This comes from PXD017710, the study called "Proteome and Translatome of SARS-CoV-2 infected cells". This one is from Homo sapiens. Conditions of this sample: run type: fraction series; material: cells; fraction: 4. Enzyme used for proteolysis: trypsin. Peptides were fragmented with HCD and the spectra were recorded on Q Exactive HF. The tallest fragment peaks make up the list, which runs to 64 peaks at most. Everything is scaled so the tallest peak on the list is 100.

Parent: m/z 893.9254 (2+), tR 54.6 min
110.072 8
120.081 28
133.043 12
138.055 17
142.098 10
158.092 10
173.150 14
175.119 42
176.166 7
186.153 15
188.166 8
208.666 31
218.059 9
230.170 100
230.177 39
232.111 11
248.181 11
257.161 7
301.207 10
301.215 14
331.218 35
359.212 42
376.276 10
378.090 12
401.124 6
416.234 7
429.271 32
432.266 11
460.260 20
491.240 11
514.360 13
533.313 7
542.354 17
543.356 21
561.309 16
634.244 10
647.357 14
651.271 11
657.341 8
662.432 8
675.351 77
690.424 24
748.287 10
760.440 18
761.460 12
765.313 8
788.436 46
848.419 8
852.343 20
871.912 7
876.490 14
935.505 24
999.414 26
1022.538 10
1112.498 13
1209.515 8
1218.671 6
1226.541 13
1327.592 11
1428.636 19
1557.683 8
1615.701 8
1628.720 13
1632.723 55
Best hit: (tmt)-ETTNIFSNC(cam)GC(cam)VR
P(correct): 99%
Next best: none
Formula: C70[13C]4H120N21[15N]O25S2
Monoisotopic mass: 1785.8341 Da
Share of listed intensity explained: 61%
Organism: Homo sapiens
Observed mass: 1785.836 Da
Order taken from the database: G10-V12
Fragment annotation: 120.081 [imm. F], 133.043 [imm. C(cam)], 158.092 [y1-NH3], 175.119 [y1], 218.059 [int. C(cam)G], 230.170 [intact tag], 257.161 [y2-NH3], 331.218 [a1], 359.212 [b1], 378.090 [int. C(cam)GC(cam)], 432.266 [a2], 460.260 [b2], 491.240 [y4], 533.313 [a3], 561.309 [b3], 634.244 [y5-NH3], 647.357 [a4], 651.271 [y5], 657.341 [b4-H2O], 675.351 [b4], 748.287 [y6-NH3], 760.440 [a5], 765.313 [y6], 788.436 [b5], 852.343 [y7], 935.505 [b6], 999.414 [y8], 1022.538 [b7], 1112.498 [y9], 1209.515 [y10-NH3], 1226.541 [y10], 1327.592 [y11], 1428.636 [y12]